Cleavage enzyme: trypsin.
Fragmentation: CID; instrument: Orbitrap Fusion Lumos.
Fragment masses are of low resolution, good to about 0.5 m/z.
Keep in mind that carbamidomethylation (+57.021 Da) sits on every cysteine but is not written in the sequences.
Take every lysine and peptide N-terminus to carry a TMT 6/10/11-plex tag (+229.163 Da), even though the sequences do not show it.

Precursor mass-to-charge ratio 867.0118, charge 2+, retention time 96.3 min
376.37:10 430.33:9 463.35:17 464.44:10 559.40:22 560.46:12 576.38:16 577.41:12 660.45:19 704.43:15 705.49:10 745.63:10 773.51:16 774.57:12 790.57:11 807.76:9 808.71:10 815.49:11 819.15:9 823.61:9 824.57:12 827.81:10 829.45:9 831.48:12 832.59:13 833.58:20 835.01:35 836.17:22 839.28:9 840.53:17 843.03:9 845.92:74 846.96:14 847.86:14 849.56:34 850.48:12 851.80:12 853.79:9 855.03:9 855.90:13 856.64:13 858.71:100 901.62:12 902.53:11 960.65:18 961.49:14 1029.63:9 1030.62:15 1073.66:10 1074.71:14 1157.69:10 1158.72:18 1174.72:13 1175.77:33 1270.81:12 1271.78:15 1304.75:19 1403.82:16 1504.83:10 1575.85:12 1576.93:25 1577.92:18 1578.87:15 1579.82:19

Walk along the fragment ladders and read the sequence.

Precursor neutral mass is 1732.009 Da (m/z 867.0118, charge state 2+).

The y series is read from the C-terminus and starts from water plus a proton (19.018):
y1 376.37: +357.35 = K(+229.16)
y2 463.35: +86.98 = S
y3 576.38: +113.03 = L/I
y4 704.43: +128.05 = Q
y5 832.59: +128.16 = Q
y6 960.65: +128.06 = Q
y7 1073.66: +113.01 = L/I
y8 1174.72: +101.06 = T
What remains between the final y ion and the whole peptide (MH+)? 558.30 = residues not identified by this step

The b series goes from the N-terminus, and its starting value is a proton (1.007):
b2 430.33: +429.32 = a gap that may be A + E, or L/I + S, or T + V, after taking off the terminal +229.16 (this step gives no order)
b3 559.40: +129.07 = E
b4 660.45: +101.05 = T
b5 773.51: +113.06 = L/I
b6 901.62: +128.11 = Q
b7 1029.63: +128.01 = Q
b8 1157.69: +128.06 = Q
b9 1270.81: +113.12 = L/I
Beyond the last b ion, up to the whole peptide (MH+, less water): 444.20 = a gap that may be K(+229.16) + S (this step gives no order)

These singly charged ions give only part of the sequence: <gap 429.32>ETLQQQLSK. Any L could be I.

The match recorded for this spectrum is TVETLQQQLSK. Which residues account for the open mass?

429.32: [+229.1629]-TV, 429.279 by calculation
Total: 1732.014 Da calculated, 1732.009 Da from the precursor.

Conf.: 99%
Labelled peaks:
  376.37 y1+
  463.35 y2+
  576.38 y3+
  704.43 y4+
  832.59 y5+
  960.65 y6+
  1073.66 y7+
  1174.72 y8+
  430.33 b2+
  559.40 b3+
  660.45 b4+
  773.51 b5+
  901.62 b6+
  1029.63 b7+
  1157.69 b8+
  1270.81 b9+
  815.49 y5-NH3+